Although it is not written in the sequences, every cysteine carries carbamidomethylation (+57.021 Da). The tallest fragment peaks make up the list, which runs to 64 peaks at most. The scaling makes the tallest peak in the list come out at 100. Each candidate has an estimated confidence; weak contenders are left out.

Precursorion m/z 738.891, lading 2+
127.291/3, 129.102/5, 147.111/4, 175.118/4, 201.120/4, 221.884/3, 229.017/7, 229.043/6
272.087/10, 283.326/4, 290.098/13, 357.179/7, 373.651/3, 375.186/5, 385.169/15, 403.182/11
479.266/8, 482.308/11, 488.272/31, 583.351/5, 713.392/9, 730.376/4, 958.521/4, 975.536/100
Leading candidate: SDSLVPGTHTPPIR
Estimated confidence: 90%
PTMs: none
Monoisotopic mass: 1475.7732 Da
Intensity explained: 79%
Bond coverage: 6 of 13
Protein match: Phosphatase and actin regulator 1 (PHACTR1, Q9C0D0)
Position in protein: 95-108
Taxon: Homo sapiens
Order not fixed by the main ion series: S1-S3, P6-H9, P11-I13
Labelled peaks: 175.118 is y1, 272.087 is b3-H2O, 290.098 is b3, 375.186 is a4, 385.169 is b4-H2O, 403.182 is b4, 479.266 is y9-H2O++, 482.308 is y4, 488.272 is y9++, 583.351 is y5, 730.376 is parent-NH3++, 975.536 is y9

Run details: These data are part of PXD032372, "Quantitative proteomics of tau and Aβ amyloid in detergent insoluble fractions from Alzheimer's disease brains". Taxonomy: Homo sapiens. Proteins were proteolysed with trypsin. Acquisition details: instrument Orbitrap Eclipse, fragmentation HCD.